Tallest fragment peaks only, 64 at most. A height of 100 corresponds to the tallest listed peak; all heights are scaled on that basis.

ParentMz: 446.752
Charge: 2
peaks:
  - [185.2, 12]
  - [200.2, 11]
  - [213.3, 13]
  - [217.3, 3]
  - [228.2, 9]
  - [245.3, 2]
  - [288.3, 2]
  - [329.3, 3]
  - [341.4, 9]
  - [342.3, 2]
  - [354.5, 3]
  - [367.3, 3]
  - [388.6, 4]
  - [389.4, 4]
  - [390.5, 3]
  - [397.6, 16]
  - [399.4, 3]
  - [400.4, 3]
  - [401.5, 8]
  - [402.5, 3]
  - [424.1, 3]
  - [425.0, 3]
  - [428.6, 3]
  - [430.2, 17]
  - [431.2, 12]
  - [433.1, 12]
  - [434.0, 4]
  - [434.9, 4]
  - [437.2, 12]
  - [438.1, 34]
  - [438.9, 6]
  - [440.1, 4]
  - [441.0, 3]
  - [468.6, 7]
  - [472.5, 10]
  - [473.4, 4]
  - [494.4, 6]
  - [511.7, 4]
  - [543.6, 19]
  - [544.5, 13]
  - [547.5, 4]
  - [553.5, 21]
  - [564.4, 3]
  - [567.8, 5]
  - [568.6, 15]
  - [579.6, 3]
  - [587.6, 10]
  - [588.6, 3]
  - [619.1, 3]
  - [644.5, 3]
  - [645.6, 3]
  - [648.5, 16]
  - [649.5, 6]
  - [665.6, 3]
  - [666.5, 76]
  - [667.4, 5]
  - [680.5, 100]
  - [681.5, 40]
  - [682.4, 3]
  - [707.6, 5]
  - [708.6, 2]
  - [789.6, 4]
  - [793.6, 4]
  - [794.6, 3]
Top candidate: VIWSM[Oxidation]IK (prob. 75%)
Explained peaks:
680.5  y_5
681.5  y_5 iso1
438.1  p-H2O²⁺
397.6  y_6²⁺
213.3  b_2
185.2  a_2
494.4  y_4
793.6  y_6
399.4  b_3

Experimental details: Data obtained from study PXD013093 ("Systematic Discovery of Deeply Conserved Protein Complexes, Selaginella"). The analysed material came from Selaginella moellendorffii. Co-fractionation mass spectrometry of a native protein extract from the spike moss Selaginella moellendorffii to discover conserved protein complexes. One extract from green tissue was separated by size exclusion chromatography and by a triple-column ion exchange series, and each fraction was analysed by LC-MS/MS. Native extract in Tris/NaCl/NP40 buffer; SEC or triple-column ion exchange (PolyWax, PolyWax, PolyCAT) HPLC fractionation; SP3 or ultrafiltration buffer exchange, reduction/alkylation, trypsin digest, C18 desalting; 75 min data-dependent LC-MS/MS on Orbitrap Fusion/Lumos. The sample: run type: fraction series; material: green tissue; extract: native protein extract, size exclusion chromatography; fraction: SEC fraction 23. The enzyme used for digestion was trypsin. For these measurements the instrument was Orbitrap Fusion Lumos. Fragments were measured at unit resolution, so match them within 0.5 m/z.